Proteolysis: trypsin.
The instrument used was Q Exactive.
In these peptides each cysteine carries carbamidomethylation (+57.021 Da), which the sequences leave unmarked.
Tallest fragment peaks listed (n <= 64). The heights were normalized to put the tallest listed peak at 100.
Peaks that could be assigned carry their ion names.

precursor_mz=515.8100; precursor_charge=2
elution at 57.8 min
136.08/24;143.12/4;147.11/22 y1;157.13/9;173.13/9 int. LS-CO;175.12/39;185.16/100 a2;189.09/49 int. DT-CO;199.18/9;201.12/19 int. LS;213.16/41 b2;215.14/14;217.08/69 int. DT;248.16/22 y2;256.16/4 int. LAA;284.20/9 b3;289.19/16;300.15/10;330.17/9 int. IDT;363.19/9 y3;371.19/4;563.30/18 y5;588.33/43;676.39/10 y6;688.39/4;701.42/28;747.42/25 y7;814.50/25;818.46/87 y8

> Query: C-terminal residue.
It is lysine (K).

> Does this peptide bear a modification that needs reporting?
Modifications to report: none.

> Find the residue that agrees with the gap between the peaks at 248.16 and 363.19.
The two peaks differ by 115.03; this matches aspartate (D), residue mass 115.03.

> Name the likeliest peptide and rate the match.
{"VLAALSIDTK": "99%"}

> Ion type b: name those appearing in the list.
b2 and b3.

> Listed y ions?
y1, y2, y3, y5, y6, y7 and y8.

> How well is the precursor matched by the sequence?
The error is -1.5 ppm, given a calculated m/z of 515.8108.

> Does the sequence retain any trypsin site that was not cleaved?
None.